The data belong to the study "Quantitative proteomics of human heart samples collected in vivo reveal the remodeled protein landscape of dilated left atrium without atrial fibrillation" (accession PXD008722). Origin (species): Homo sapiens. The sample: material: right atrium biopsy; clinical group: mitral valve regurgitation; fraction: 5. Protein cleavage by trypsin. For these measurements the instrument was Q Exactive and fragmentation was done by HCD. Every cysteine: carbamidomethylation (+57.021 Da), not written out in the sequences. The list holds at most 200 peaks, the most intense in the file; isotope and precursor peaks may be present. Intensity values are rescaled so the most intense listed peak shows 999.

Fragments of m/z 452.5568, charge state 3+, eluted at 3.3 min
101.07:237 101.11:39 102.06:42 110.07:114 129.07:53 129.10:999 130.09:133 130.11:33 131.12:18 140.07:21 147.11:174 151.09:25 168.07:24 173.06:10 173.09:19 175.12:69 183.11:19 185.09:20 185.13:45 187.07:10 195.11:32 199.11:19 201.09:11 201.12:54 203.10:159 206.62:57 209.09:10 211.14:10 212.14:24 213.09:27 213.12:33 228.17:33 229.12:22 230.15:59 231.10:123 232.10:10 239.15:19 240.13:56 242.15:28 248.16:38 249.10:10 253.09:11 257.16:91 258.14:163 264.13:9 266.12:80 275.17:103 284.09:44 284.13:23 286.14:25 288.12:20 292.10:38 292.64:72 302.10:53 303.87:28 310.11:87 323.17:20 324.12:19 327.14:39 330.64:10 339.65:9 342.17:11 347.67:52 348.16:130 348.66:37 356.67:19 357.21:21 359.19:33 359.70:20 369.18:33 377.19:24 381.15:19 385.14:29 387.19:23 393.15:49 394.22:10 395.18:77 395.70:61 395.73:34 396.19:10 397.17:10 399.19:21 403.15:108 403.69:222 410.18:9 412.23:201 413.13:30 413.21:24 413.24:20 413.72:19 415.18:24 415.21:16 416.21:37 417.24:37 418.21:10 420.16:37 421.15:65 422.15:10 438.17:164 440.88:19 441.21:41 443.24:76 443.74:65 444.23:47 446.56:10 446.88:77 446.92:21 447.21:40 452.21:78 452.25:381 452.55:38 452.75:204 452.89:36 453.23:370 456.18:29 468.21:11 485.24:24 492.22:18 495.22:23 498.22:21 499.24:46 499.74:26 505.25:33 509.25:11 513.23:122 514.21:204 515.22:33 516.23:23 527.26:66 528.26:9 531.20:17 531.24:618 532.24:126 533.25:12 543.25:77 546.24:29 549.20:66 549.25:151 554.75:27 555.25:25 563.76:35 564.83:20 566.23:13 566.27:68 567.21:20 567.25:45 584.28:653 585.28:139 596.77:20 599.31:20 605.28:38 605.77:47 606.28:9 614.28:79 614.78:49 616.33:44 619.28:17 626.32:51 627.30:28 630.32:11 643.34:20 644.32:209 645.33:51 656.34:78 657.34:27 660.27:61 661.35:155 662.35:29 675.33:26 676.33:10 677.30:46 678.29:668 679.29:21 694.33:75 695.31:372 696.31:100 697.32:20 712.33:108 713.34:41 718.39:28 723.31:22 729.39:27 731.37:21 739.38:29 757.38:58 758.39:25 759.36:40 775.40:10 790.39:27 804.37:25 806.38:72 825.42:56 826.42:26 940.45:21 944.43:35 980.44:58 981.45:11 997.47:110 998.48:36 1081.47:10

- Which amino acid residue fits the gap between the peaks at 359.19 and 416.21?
  The observed gap, 57.02, agrees with the residue mass of glycine (G), 57.02.

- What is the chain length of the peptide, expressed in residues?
  It has 12 residues.

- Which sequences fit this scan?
  KTEGDLQGDHQK
Match confidence: almost certain, 99%

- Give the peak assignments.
  m/z 129.10: y1-H2O
m/z 584.28: y5
m/z 531.24: b5
m/z 695.31: y6-NH3
m/z 101.07: imm. Q
m/z 644.32: b6
m/z 514.21: b5-NH3
m/z 412.23: y3
m/z 147.11: y1
m/z 438.17: internal-QGDH
m/z 258.14: y2-NH3
m/z 203.10: internal-TE-CO
m/z 585.28: y5 isotope
m/z 130.09: y1-NH3
m/z 348.16: y6-NH3++
m/z 532.24: b5 isotope
m/z 231.10: internal-TE
m/z 513.23: b5-H2O
m/z 110.07: imm. H
m/z 997.47: y9
m/z 712.33: y6
m/z 403.15: internal-TEGD
m/z 275.17: y2
m/z 696.31: y6-NH3 isotope
m/z 257.16: y2-H2O
m/z 310.11: internal-GDH
m/z 266.12: b5++
m/z 614.28: y11++
m/z 446.88: prec-NH3+++
m/z 694.33: y6-H2O
m/z 292.64: y5++
m/z 566.27: y5-H2O
m/z 527.26: y4
m/z 230.15: b2
m/z 980.44: y9-NH3
m/z 206.62: y3++
m/z 825.42: y7
m/z 201.12: internal-DL-CO
m/z 302.10: internal-EGD
m/z 347.67: y6-H2O++
m/z 645.33: b6 isotope
m/z 626.32: b6-H2O
m/z 614.78: y11++ isotope
m/z 605.77: y11-NH3++
m/z 499.24: y9++
m/z 567.25: y5-NH3
m/z 616.33: a6
m/z 284.09: internal-EGD-H2O
m/z 102.06: imm. E
m/z 713.34: y6 isotope
m/z 447.21: prec-NH3+++ isotope
m/z 101.11: a1
m/z 452.55: prec+++
m/z 605.28: b11++
m/z 348.66: y6-NH3++ isotope
m/z 416.21: b4
m/z 998.48: y9 isotope
m/z 452.89: prec+++ isotope
m/z 944.43: b9
m/z 563.76: y10++
m/z 213.12: b2-NH3
m/z 130.11: y1-H2O isotope
m/z 359.19: b3
m/z 515.22: b5-NH3 isotope
m/z 242.15: internal-LQ
m/z 213.09: internal-TE-H2O
m/z 554.75: y10-H2O++
m/z 826.42: y7 isotope
m/z 499.74: y9++ isotope
m/z 555.25: y10-H2O++ isotope
m/z 286.14: internal-GDL
m/z 413.21: y7++
m/z 415.18: internal-EGDL
m/z 212.14: b2-H2O
m/z 229.12: internal-DL
m/z 399.19: b4-NH3
m/z 940.45: y8
m/z 288.12: internal-TEG
m/z 697.32: y6-NH3 2nd isotope
m/z 413.24: y3 isotope
m/z 596.77: b11-NH3++
m/z 413.72: y7++ isotope
m/z 356.67: y6++
m/z 381.15: internal-DHQ
m/z 533.25: b5 2nd isotope
m/z 981.45: y9-NH3 isotope
m/z 509.25: y4-H2O
m/z 253.09: internal-DH
m/z 342.17: b3-NH3
m/z 394.22: y3-H2O
m/z 173.06: internal-GD
m/z 187.07: internal-EG
m/z 446.56: prec-H2O+++
m/z 232.10: internal-TE isotope
m/z 606.28: y11-NH3++ isotope
m/z 264.13: y4++
m/z 528.26: y4 isotope
Apparently also in the isolation window: VKEMNER/2 at m/z 453.23, with y1 175.12, b2 228.17, b3 357.21, y3 418.21, y4 549.25, y5 678.29, y6 806.38